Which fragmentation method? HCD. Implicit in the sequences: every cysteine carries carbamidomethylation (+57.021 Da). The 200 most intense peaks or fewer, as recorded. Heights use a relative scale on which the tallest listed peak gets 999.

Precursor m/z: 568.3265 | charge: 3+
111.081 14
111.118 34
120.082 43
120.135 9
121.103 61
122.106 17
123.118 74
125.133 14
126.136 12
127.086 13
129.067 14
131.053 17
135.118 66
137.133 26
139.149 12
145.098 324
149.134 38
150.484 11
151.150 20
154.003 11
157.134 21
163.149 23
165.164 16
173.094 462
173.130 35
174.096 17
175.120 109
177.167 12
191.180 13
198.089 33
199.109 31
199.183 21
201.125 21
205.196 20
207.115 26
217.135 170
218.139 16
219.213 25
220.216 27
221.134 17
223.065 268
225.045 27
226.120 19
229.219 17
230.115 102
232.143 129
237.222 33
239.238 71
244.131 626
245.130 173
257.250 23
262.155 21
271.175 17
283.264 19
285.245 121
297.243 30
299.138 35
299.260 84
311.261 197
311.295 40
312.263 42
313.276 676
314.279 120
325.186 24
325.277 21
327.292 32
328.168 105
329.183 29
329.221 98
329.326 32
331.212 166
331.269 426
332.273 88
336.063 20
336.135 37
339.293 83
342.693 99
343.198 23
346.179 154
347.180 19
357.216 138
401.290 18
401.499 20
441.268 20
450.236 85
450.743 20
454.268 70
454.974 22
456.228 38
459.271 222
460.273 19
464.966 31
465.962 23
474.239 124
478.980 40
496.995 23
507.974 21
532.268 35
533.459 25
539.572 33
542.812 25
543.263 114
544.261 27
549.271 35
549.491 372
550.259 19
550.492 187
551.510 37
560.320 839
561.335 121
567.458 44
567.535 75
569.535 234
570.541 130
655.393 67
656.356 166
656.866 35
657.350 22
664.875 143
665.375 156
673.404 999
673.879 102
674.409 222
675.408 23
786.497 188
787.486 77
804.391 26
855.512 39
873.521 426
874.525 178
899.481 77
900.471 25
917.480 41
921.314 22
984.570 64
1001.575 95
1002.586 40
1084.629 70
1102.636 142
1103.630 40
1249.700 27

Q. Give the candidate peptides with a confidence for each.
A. TAALPFTQSILTQVGR
Confidence: confident
Could also be: none in contention

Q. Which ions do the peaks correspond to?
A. 175.120 y(1), 232.143 y(2), 331.212 y(3), 459.271 y(4), 560.320 y(5), 673.404 y(6), 786.497 y(7), 873.521 y(8), 1001.575 y(9), 1102.636 y(10), 1249.700 y(11), 673.879 y(12)^2+, 173.094 b(2), 244.131 b(3), 357.216 b(4), 454.268 b(5), 917.480 b(9), 655.393 y(6)-H2O, 855.512 y(8)-H2O, 1084.629 y(10)-H2O, 542.812 y(10)-H2O^2+, 664.875 y(12)-H2O^2+, 226.120 b(3)-H2O, 145.098 a(2), 329.221 a(4), 173.130 int SI-CO, 201.125 int SI, 217.135 int PF-CO, 230.115 int TQ, 245.130 int PF, 328.168 int PFT-H2O, 329.183 int QSI, 343.198 int LTQ, 346.179 int PFT, 474.239 int PFTQ, 120.082 Imm-F, 174.096 b(2) isotope, 218.139 int PF-CO isotope, 347.180 int PFT isotope, 460.273 y(4) isotope, 665.375 y(12)-H2O^2+ isotope, 674.409 y(6) isotope, 675.408 y(6) 2nd isotope, 874.525 y(8) isotope, 1002.586 y(9) isotope

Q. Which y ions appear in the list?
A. y1, y2, y3, y4, y5, y6, y7, y8, y9, y10, y11 and y12.

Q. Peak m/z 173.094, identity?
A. The ion b(2) accounts for m/z 173.094: the first 2 residues (TA), charge 1+.

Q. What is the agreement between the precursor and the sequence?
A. The calculated value is m/z 568.3211, and the resulting error is +9.6 ppm.

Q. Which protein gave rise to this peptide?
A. TBC1 domain family member 25 (TBC1D25, Q3MII6), residues 160 to 175.